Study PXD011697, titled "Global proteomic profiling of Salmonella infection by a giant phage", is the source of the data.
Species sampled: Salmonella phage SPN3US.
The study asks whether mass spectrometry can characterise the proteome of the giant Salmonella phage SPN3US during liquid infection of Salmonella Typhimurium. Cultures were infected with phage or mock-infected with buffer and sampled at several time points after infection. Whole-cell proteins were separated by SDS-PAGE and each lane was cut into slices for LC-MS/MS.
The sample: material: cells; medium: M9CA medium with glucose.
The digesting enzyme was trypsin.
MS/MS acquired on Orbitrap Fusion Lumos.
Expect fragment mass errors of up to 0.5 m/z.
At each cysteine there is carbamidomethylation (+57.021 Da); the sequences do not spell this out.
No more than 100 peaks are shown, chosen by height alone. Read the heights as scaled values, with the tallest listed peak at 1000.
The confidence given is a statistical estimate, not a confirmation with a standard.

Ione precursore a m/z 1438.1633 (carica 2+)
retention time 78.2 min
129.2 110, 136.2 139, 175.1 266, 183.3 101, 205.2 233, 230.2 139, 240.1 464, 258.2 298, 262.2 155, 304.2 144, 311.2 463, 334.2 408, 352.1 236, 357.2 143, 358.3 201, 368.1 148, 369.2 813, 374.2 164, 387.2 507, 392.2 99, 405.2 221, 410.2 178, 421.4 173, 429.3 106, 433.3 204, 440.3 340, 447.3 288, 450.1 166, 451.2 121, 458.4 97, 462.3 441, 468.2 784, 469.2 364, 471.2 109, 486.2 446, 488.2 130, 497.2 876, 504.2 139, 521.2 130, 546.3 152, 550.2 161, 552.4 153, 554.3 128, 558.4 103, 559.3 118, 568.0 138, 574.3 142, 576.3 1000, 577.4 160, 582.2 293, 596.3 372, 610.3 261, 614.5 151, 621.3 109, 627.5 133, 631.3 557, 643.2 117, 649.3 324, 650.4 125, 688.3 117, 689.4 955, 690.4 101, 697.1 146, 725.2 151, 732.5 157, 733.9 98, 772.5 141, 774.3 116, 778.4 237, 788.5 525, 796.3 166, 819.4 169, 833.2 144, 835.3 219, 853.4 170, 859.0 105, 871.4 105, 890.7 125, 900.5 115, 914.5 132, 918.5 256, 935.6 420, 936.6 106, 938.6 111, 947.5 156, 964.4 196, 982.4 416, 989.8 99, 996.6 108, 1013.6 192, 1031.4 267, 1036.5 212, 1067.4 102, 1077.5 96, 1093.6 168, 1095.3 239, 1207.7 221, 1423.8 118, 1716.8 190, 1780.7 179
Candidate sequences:
1. EQEVYM[Oxidation]GEIPLM[Oxidation]TDNGTFVINGTER, 99%
Modified residues: oxidation on M6 and oxidation on M12; Formula: C122H191N31O45S2; Theoretical neutral mass: 2874.3052 Da; Explained intensity: 51%; Bond coverage: 19 of 24; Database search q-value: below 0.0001
Peaks accounted for: imm. Y 136.2; y1 175.1; a2 230.2; b2-H2O 240.1; b2 258.2; y2 304.2; b3-H2O 369.2; b3 387.2; y3 405.2; a4 458.4; y4 462.3; b4-H2O 468.2; b4 486.2; y5-NH3 559.3; y5 576.3; y5 iso1 577.4; a5 621.3; b5-H2O 631.3; b5 649.3; b5 iso1 650.4; y6 689.4; y6 iso1 690.4; b6-H2O 778.4; y7 788.5; b6 796.3; b7-H2O 835.3; b7 853.4; y8-NH3 918.5; y8 935.6; y8 iso1 936.6; b8-H2O 964.4; b8 982.4; y9 1036.5; a9 1067.4; b9-H2O 1077.5; y10 1093.6; y11 1207.7; y13 1423.8